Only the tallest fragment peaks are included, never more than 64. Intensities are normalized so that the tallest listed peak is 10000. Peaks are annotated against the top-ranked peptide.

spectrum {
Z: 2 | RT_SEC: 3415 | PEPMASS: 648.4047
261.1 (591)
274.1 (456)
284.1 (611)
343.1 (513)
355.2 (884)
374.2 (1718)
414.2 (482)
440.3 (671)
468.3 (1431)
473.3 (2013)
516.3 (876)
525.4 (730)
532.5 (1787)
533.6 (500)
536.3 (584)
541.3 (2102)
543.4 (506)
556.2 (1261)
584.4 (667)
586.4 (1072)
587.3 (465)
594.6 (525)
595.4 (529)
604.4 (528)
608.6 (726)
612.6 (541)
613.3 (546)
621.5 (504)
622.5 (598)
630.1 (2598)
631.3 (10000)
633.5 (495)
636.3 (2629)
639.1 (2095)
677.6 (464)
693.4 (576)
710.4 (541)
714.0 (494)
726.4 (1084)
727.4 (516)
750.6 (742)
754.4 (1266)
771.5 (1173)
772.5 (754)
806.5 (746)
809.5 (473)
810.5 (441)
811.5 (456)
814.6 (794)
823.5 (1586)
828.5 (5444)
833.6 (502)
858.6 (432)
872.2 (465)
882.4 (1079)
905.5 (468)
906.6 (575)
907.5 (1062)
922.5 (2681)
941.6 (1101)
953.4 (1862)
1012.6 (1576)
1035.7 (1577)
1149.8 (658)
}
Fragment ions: 261.1: y2 +NK, 374.2: y3 +I, 473.3: y4 +V, 586.4: y5 +L, 771.5: y7 +NA, 828.5: y8 +G, 941.6: y9 +L, 1012.6: y10 +A, 284.1: b3 +ALV, 355.2: b4 +A, 468.3: b5 +L, 525.4: b6 +G, 710.4: b8 +NA, 823.5: b9 +L, 922.5: b10 +V, 1035.7: b11 +I, 1149.8: b12 +N, 754.4: y7-NH3, 811.5: y8-NH3, 621.5: b7-H2O, 693.4: b8-NH3, 806.5: b9-NH3, 905.5: b10-NH3, 440.3: a5, 587.3: y5 iso1, 772.5: y7 iso1
Rank 1: ALVALGNALVINK [0.99]
Modifications: none | Explained intensity: 42% | Bond coverage: 9 of 12

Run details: Proteolysis: trypsin. Instrument and fragmentation method: LTQ Orbitrap Velos, CID. Expect fragment mass errors of up to 0.5 m/z.